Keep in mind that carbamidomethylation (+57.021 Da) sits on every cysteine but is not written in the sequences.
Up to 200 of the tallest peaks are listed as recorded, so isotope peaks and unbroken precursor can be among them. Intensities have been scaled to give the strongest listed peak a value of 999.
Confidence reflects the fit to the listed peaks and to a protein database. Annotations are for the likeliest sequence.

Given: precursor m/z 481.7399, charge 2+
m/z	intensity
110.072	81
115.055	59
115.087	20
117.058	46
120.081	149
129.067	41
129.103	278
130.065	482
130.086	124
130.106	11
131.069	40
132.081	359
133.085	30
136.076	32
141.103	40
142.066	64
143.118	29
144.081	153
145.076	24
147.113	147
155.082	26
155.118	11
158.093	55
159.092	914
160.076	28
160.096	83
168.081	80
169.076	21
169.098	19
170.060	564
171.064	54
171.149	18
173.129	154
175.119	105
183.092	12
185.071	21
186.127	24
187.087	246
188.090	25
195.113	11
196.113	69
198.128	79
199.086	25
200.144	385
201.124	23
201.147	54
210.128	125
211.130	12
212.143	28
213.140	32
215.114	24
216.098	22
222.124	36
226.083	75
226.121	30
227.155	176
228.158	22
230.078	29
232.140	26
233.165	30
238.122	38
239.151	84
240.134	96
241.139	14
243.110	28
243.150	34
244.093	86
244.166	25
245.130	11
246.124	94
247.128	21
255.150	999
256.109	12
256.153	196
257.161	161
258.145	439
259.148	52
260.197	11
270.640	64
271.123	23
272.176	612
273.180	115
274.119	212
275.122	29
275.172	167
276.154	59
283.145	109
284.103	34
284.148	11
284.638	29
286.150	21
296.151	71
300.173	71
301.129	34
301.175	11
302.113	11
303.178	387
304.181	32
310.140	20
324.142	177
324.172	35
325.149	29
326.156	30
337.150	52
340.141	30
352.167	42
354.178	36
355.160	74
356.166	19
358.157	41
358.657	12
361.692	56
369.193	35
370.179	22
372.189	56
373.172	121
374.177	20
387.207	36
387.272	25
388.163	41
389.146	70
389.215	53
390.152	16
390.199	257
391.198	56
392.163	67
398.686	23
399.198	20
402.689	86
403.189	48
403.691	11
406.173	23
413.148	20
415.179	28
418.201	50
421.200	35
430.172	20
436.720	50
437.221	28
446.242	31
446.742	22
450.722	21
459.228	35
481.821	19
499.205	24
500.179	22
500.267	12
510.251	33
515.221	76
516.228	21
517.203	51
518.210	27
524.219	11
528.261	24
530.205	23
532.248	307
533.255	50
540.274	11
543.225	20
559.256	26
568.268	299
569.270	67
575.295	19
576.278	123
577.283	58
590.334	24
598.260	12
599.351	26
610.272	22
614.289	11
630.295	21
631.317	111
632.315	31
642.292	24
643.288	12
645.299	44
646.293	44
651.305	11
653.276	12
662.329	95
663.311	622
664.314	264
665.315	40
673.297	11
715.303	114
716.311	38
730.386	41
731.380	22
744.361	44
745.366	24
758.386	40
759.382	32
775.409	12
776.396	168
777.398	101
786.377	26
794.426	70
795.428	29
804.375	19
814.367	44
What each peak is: y1-H2O 129.103, y1-NH3 130.086, y1-H2O isotope 130.106, y1 147.113, Imm-W 159.092, Imm-W isotope 160.096, y2-H2O 257.161, y2-NH3 258.145, y2-NH3 isotope 259.148, a2 272.176, a2 isotope 273.180, y2 275.172, b2 300.173, b2 isotope 301.175, b3-H2O 369.193, y3-H2O 372.189, y3-NH3 373.172, y3-NH3 isotope 374.177, b3 387.207, internal SWN(+0.98) 389.146, internal SWN(+0.98) isotope 390.152, y3 390.199, y3 isotope 391.198, internal WN(+0.98)Q 430.172, internal SWN(+0.98)Q 517.203, internal SWN(+0.98)Q isotope 518.210, y4-NH3 559.256, y4 576.278, y4 isotope 577.283, y5-H2O 645.299, y5 663.311, y5 isotope 664.314, y5 2nd isotope 665.315, y6-H2O 758.386, y6 776.396, y6 isotope 777.398
Call: WLSWN(+0.98)QK
Conf.: firm
Other contenders: none found
Mods: deamidation on N5 | Calculated mass: 961.4658 Da | Explained intensity: 34% | Backbone bonds with an ion: 6 of 6 | Source protein: Perilipin-3 (PLIN3, O60664) | Location: 301-307 | Organism: Homo sapiens

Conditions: The specimen is from Homo sapiens. Fragmentation = HCD.